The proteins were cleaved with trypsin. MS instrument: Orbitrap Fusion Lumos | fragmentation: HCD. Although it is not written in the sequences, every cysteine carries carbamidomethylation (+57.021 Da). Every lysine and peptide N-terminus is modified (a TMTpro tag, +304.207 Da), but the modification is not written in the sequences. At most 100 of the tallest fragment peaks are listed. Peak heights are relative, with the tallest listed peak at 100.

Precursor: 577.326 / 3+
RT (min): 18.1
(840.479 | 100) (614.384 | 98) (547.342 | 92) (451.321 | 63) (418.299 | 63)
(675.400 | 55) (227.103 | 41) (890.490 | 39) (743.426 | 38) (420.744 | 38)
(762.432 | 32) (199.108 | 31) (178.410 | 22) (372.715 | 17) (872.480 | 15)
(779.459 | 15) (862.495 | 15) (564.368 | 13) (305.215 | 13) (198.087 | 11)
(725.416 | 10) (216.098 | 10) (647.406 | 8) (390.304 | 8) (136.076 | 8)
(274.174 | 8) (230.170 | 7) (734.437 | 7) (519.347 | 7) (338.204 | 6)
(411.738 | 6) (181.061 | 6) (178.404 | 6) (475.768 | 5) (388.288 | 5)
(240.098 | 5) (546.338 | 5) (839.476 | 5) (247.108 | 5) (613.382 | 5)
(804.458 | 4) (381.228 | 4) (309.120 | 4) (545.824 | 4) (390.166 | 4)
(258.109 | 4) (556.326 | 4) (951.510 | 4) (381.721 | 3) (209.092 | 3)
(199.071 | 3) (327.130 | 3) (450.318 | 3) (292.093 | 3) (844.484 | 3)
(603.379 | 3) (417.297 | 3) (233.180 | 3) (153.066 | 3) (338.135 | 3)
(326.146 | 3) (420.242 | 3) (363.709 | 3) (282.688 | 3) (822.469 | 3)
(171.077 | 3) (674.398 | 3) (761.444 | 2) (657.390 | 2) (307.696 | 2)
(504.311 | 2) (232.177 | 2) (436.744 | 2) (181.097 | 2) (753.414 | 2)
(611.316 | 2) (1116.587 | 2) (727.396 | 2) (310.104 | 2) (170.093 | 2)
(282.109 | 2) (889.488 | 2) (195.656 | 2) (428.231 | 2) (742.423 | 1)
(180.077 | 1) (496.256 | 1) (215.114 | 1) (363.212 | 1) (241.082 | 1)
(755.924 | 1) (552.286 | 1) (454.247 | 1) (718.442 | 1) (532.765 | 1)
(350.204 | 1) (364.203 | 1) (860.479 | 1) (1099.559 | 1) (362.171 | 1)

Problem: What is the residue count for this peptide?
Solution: The peptide has 9 residues.

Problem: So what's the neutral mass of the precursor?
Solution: (m/z − 1.00728) × 3 = 1728.956 Da.

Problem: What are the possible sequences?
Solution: {"LEQSQPEYK": "very high, 99%"}

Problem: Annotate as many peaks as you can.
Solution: 451.321 -> y1 +K | 614.384 -> y2 +Y | 307.696 -> y2^2 | 743.426 -> y3 +E | 840.479 -> y4 +P | 420.744 -> y4^2 | 418.299 -> b1 +L | 547.342 -> b2 +E | 675.400 -> b3 +Q | 762.432 -> b4 +S | 890.490 -> b5 +Q | 1116.587 -> b7 +PE | 725.416 -> y3-H2O | 363.212 -> y3-H2O^2 | 822.469 -> y4-H2O | 411.738 -> y4-H2O^2 | 951.510 -> y5-NH3 | 475.768 -> y5-H2O^2 | 657.390 -> b3-H2O | 872.480 -> b5-H2O | 1099.559 -> b7-NH3 | 390.304 -> a1 | 519.347 -> a2 | 647.406 -> a3 | 734.437 -> a4 | 862.495 -> a5 | 198.087 -> internal QS-H2O | 199.108 -> internal PE-CO | 209.092 -> internal PE-H2O | 216.098 -> internal QS | 227.103 -> internal PE | 240.098 -> internal EQ-H2O | 258.109 -> internal EQ | 390.166 -> internal PEY | 136.076 -> immonium Y | 305.215 -> whole tag

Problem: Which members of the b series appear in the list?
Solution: b1, b2, b3, b4, b5 and b7.

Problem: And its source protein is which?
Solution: Cerebellar degeneration-related protein 2-like (CDR2L, Q86X02), residues 429 to 437.